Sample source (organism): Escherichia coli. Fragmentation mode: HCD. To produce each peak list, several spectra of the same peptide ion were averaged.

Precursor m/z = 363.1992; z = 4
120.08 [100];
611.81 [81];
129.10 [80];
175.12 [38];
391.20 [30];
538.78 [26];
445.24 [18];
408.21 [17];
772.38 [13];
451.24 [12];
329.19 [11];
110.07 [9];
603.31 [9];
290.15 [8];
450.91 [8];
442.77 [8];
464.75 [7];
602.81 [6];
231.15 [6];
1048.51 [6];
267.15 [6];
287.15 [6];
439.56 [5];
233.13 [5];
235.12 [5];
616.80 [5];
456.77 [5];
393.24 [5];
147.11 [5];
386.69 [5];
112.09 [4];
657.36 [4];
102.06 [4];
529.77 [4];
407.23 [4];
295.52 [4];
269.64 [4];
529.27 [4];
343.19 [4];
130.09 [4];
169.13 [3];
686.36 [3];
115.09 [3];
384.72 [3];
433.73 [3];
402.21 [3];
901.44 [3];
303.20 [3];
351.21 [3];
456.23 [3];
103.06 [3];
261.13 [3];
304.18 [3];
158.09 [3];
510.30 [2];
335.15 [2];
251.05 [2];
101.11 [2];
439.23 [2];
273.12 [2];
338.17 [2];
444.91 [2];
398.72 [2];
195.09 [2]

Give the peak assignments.
  175.12 y1+ +R
  290.15 y2+ +D
  391.20 y3+ +T
  269.64 y4++ +F
  338.17 y5++ +H
  772.38 y6+ +P
  386.69 y6++
  464.75 y7++ +R
  611.81 y9++ +FF
  408.21 y9+++
  450.91 y10+++ +K
  456.77 b7++
  158.09 y1-NH3+
  273.12 y2-NH3+
  456.23 y7-NH3++
  529.27 y8-H2O++
  529.77 y8-NH3++
  602.81 y9-H2O++
  603.31 y9-NH3++
  235.12 internal PH
  304.18 internal FR
  451.24 internal FFR
  101.11 Imm-K
  110.07 Imm-H
  112.09 Imm-R-NH3
  120.08 Imm-F

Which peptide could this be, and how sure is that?
VKFFRPHFTDR (0.99)

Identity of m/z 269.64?
mz=269.64; ion=y4++; description=the last 4 residues (FTDR), charge 2+

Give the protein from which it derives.
Quinone-dependent D-lactate dehydrogenase (dld, P06149), residues 354 to 364.

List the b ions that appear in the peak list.
b7.

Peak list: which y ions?
y1, y2, y3, y4, y5, y6, y7, y9 and y10.